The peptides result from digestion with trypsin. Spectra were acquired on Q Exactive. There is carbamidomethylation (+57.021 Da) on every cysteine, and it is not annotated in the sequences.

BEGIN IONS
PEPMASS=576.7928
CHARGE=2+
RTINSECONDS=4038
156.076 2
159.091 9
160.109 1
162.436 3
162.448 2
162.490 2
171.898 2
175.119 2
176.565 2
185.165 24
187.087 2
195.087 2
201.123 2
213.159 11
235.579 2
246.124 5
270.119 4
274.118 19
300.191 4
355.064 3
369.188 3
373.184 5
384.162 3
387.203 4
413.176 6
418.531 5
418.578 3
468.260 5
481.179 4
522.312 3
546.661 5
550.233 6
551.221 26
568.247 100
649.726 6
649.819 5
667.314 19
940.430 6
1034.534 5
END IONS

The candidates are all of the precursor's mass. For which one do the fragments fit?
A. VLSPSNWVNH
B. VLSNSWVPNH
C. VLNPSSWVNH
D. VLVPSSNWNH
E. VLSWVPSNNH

Answer: E (VLSWVPSNNH). The counts of b and y ions that match are 6 for A, 5 for B, 5 for C, 4 for D and 8 for E.

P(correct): 0.99
Ion assignments:
ion	m/z
y1+	156.076
imm. W	159.091
a2+	185.165
int(LS)	201.123
b2+	213.159
int(SW-CO)	246.124
y2+	270.119
int(SW)	274.118
b3+	300.191
int(LSW-H2O)	369.188
int(SWV)	373.184
y3+	384.162
int(LSW)	387.203
int(PSNN)	413.176
b4-H2O+	468.260
y5-H2O+	550.233
y5-NH3+	551.221
y5+	568.247
y6+	667.314
y8+	940.430